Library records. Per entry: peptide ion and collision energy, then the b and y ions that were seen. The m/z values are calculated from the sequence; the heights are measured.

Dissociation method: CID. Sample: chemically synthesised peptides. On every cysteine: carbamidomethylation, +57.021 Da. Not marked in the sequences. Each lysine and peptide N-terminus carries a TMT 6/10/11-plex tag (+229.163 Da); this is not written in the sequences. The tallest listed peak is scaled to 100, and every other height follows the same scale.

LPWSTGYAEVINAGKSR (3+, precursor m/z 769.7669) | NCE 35
343.254 14 b1
487.801 2 y7²⁺
537.335 5 y8²⁺
626.386 2 b3
637.375 2 y10²⁺
676.430 3 y4
713.418 2 b4
718.907 1 y11²⁺
747.467 6 y5
797.941 2 y13²⁺
814.466 1 b5
841.457 8 y14²⁺
861.510 6 y6
871.488 3 b6
934.497 4 y15²⁺
974.594 11 y7
983.023 100 y16²⁺
1023.575 1 b15²⁺
1034.551 2 b7
1067.091 2 b16²⁺
1073.663 2 y8
1105.588 1 b8
1202.705 2 y9
1234.631 3 b9
1273.743 2 y10
1333.699 1 b10

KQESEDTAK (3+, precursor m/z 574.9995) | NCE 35
188.642 2 y1²⁺
274.684 2 y3²⁺
294.218 2 b1²⁺
358.247 7 b2²⁺
376.276 33 y1
422.768 41 b3²⁺
440.235 2 y6²⁺
447.313 16 y2
466.284 13 b4²⁺
504.756 1 y7²⁺
530.806 24 b5²⁺
548.361 83 y3
568.785 43 y8²⁺
587.428 5 b1
588.319 100 b6²⁺
638.843 11 b7²⁺
663.387 16 y4
674.361 12 b8²⁺
715.487 3 b2
792.430 10 y5
879.462 14 y6
931.561 2 b4
1008.505 3 y7
1175.631 4 b6

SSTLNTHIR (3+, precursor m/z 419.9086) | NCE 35
175.119 22 y1
213.135 10 y3²⁺
263.658 22 y4²⁺
288.203 29 y2
317.202 3 b1
320.680 34 y5²⁺
377.222 13 y6²⁺
404.234 71 b2
425.262 32 y3
427.746 3 y7²⁺
471.262 22 y8²⁺
485.761 22 b7²⁺
505.282 100 b3
526.310 74 y4
542.303 10 b8²⁺
618.366 53 b4
640.353 62 y5
732.409 19 b5
753.437 3 y6
833.457 7 b6

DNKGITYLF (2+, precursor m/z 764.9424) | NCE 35
345.197 8 b1
437.263 6 b4²⁺
459.240 1 b2
493.805 16 b5²⁺
535.826 12 y7²⁺
544.329 34 b6²⁺
625.861 96 b7²⁺
682.403 100 b8²⁺
816.498 2 b3
873.519 1 b4
986.604 5 b5
1070.645 2 y7
1087.651 2 b6
1184.688 10 y8
1250.714 1 b7

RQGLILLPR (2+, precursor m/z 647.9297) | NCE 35
272.172 30 y2
342.721 12 b4²⁺
385.256 16 y3
386.271 36 b1
391.268 1 y7²⁺
399.263 17 b5²⁺
455.298 4 y8²⁺
455.805 52 b6²⁺
498.340 20 y4
512.347 100 b7²⁺
514.330 6 b2
560.874 35 b8²⁺
571.351 25 b3
611.424 62 y5
684.435 10 b4
724.508 7 y6
781.529 41 y7
797.519 17 b5
909.588 81 y8
910.604 84 b6
1023.688 93 b7
1120.740 48 b8

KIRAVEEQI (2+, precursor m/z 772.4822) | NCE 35
464.329 5 b4²⁺
513.863 6 b5²⁺
578.384 44 b6²⁺
587.428 14 b1
617.314 2 y5
642.906 92 b7²⁺
688.351 3 y6
700.512 8 b2
706.935 100 b8²⁺
844.452 7 y7
856.613 2 b3
927.650 1 b4
957.536 13 y8
1026.719 2 b5
1155.761 3 b6
1284.804 4 b7

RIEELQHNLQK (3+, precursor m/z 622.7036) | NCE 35
188.642 2 y1²⁺
252.671 11 y2²⁺
309.213 1 y3²⁺
314.703 15 b3²⁺
366.234 2 y4²⁺
376.276 62 y1
379.224 19 b4²⁺
386.271 10 b1
434.764 69 y5²⁺
435.766 11 b5²⁺
498.793 8 y6²⁺
499.355 6 b2
499.795 68 b6²⁺
504.334 100 y2
568.325 89 b7²⁺
625.346 15 b8²⁺
628.398 14 b3
681.888 98 b9²⁺
684.378 8 y9²⁺
731.461 92 y4
740.920 16 y10²⁺
745.917 60 b10²⁺
757.441 27 b4
868.520 19 y5
870.525 16 b5
996.579 3 y6
998.583 59 b6
1109.663 2 y7
1135.642 6 b7
1238.705 1 y8

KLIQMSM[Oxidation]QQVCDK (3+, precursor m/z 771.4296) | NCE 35
376.276 8 y1
407.302 2 b3²⁺
471.331 3 b4²⁺
491.303 3 y2
536.851 3 b5²⁺
580.367 4 b6²⁺
587.428 1 b1
651.333 11 y3
653.885 3 b7²⁺
686.317 3 y9²⁺
717.914 3 b8²⁺
750.402 100 y4
781.944 3 b9²⁺
813.596 1 b3
831.478 5 b10²⁺
878.460 2 y5
911.493 2 b11²⁺
941.655 1 b4
969.007 4 b12²⁺
1006.519 2 y6
1072.695 2 b5
1159.727 1 b6

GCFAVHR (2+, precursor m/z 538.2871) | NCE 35
175.119 34 y1
287.192 4 b1
312.178 6 y2
395.195 1 y6²⁺
411.246 5 y3
447.222 7 b2
451.231 20 b6²⁺
482.283 6 y4
594.291 8 b3
629.352 7 y5
665.328 40 b4
764.396 100 b5
789.382 7 y6
901.455 72 b6

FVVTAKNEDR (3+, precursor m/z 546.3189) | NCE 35
175.119 11 y1
290.146 20 y2
377.239 6 b1
445.748 6 y5²⁺
476.307 9 b2
531.791 17 y7²⁺
552.863 3 b6²⁺
575.375 6 b3
581.325 3 y8²⁺
609.884 9 b7²⁺
630.859 6 y9²⁺
674.405 77 b8²⁺
676.423 3 b4
731.919 100 b9²⁺

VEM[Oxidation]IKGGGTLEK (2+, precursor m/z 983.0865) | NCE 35
376.276 100 y1
458.281 25 b2
718.401 25 b4
719.450 25 y4
754.450 50 y10²⁺
776.472 25 y5
795.452 50 b11²⁺
818.971 50 y11²⁺
833.493 25 y6
890.514 100 y7
1075.659 50 b5
1247.772 75 y8
1360.856 25 y9
1589.897 100 b11
1636.934 25 y11

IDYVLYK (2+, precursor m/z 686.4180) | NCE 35
343.254 18 b1
376.276 12 y1
458.281 100 b2
539.339 21 y2
621.345 17 b3
652.423 26 y3
720.413 22 b4
751.492 13 y4
833.497 18 b5
914.555 42 y5
996.560 8 b6
1029.582 23 y6

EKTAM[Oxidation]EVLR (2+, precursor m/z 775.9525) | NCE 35
288.203 6 y2
359.213 20 b1
387.271 68 y3
516.314 16 y4
518.299 10 b5²⁺
582.820 12 b6²⁺
596.850 100 y8²⁺
632.355 38 b7²⁺
663.349 6 y5
688.897 38 b8²⁺
716.471 30 b2
734.387 54 y6
817.518 12 b3
835.434 22 y7
888.555 10 b4
1035.591 4 b5
1164.633 44 b6
1192.692 18 y8
1263.702 6 b7
1376.786 56 b8